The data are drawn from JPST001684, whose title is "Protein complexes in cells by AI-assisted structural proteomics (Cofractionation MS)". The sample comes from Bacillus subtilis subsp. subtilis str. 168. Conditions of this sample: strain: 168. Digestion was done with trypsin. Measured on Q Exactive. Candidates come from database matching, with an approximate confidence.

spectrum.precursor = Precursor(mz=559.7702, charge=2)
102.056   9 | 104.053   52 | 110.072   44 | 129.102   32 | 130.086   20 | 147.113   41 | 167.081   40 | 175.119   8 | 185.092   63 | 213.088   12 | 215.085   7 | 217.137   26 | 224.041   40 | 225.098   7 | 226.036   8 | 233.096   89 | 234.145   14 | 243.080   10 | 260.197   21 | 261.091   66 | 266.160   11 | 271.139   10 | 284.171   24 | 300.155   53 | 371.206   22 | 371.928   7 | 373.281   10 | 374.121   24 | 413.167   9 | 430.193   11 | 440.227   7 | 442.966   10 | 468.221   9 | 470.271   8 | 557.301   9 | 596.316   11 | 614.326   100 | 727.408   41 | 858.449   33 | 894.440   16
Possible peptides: {"EMMLGSVSHK": "firm, 99%"}
Modifications: none; Monoisotopic mass: 1117.5260 Da; Bond coverage: 8 of 9; Species: Bacillus subtilis; Precursor neutral mass: 1117.526 Da
Fragment matches:
* 614.326 = y6
* 233.096 = a2
* 261.091 = b2
* 104.053 = Imm-M
* 110.072 = Imm-H
* 147.113 = y1
* 727.408 = y7
* 858.449 = y8
* 129.102 = y1-H2O
* 374.121 = b3-H2O
* 284.171 = y2
* 371.206 = y3
* 130.086 = y1-NH3
* 266.160 = y2-H2O
* 596.316 = y6-H2O
* 243.080 = b2-H2O
* 557.301 = y5
* 102.056 = a1
* 470.271 = y4
* 225.098 = int. SH